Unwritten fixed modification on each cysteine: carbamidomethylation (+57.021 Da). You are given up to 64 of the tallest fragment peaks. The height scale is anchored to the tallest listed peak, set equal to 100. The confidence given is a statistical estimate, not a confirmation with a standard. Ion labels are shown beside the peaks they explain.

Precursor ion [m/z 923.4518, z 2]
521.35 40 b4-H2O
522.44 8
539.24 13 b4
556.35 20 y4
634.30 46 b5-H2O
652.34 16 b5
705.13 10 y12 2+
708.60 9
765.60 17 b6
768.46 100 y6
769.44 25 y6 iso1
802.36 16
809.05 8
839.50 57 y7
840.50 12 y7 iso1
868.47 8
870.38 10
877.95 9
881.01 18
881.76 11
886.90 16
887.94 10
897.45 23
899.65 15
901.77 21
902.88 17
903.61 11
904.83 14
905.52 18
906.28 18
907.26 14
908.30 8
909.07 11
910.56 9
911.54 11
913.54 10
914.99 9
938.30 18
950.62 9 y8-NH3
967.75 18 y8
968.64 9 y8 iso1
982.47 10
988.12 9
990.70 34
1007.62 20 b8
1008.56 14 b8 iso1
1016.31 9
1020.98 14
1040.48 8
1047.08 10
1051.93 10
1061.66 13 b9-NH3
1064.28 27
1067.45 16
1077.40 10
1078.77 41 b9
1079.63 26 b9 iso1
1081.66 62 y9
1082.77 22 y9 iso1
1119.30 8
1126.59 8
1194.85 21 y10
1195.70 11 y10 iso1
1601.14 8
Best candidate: [Ammonia-loss]-QYYTLLNQAPDMLHR
Certainty: very strong, 99%
Competing matches: -
Monoisotopic mass: 1844.8880 Da; Precursor mass error: +0.6 ppm; Taxon: Mus musculus; Order taken from the database: Q1-Y3, P10-D11, M12-R15

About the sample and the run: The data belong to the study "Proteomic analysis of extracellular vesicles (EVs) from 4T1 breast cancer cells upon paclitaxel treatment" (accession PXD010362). Organism of origin: Mus musculus. Recorded for this sample: strain: 4T1; material: extracellular vesicles; treatment: paclitaxel; time: 72 h; medium: EV-depleted medium with 5% FBS. Recorded on LTQ Orbitrap Elite. Low-resolution MS/MS; allow 0.5 m/z on fragment masses.